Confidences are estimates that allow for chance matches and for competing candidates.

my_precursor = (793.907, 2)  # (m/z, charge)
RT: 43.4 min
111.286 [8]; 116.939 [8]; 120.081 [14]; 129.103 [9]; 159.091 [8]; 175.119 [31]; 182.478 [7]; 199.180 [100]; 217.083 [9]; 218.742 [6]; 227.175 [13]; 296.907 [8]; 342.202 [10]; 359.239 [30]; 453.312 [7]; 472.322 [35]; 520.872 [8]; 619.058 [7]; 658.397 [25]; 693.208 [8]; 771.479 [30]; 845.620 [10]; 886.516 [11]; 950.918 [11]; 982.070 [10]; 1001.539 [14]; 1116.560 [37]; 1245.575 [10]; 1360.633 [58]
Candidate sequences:
  LLDEDDDLWIALR [0.99]
PTMs: none
Elemental formula: C71H111N17O24
Explained intensity: 74%
Protein match: Syntaxin-binding protein 1 (STXBP1, P61764)
Protein positions: 280-292
Measured neutral mass: 1585.799 Da
Interpreted peaks: {"a2": 199.180, "y11": 1360.633, "y9": 1116.560, "y4": 472.322, "y1": 175.119, "y6": 771.479, "y3": 359.239, "y5": 658.397, "y8": 1001.539, "b2": 227.175, "y7": 886.516, "b3": 342.202, "immonium W": 159.091}

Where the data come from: In terms of species, the sample is from Homo sapiens. The sample: run type: fraction series; material: post-mortem brain tissue; clinical group: dementia; fraction: ERLIC fraction 24. Dissociation method: HCD.